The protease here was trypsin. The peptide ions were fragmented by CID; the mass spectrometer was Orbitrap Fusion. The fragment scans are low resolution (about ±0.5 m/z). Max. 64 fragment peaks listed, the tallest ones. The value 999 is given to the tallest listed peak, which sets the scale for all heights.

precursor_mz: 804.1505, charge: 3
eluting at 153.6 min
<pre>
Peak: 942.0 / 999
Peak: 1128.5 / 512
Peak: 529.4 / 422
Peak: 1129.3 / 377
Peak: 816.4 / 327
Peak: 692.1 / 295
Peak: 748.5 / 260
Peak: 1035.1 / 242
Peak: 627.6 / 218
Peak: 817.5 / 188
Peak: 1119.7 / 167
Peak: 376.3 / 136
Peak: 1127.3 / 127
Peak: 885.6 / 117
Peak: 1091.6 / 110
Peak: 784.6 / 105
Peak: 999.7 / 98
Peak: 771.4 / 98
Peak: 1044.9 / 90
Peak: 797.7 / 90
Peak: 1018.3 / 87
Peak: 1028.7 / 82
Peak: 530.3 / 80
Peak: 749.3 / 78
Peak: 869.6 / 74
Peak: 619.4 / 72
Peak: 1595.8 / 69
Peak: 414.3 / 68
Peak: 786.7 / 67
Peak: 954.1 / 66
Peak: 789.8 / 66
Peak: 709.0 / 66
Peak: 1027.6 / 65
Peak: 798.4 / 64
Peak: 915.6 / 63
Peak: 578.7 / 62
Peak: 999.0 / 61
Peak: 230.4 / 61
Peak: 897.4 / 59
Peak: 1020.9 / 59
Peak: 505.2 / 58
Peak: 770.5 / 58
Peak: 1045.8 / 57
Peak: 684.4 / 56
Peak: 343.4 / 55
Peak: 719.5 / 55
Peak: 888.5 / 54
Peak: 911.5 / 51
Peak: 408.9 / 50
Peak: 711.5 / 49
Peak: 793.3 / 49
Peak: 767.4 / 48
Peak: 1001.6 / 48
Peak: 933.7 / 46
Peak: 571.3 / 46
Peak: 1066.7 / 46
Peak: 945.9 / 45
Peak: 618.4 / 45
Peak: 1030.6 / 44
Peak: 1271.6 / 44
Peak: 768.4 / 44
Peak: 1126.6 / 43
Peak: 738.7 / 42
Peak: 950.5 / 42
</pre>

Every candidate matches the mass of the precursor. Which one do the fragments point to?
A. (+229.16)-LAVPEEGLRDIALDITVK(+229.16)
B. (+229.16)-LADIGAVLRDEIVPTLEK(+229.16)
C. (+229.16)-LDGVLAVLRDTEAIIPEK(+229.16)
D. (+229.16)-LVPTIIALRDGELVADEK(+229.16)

(B)
The number of matched b and y ions is 7 for A, 23 for B, 11 for C and 6 for D.

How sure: firm
What each peak is: 376.3 is y1, 505.2 is y2, 719.5 is y4, 816.4 is y5, 408.9 is y5 2+, 915.6 is y6, 1028.7 is y7, 771.4 is y11 2+, 942.0 is y15 2+, 999.0 is y16 2+, 1035.1 is y17 2+, 343.4 is b1, 414.3 is b2, 529.4 is b3, 770.5 is b6, 869.6 is b7, 627.6 is b10 2+, 692.1 is b11 2+, 748.5 is b12 2+, 1018.3 is b17 2+, 530.3 is b3 iso1, 817.5 is y5 iso1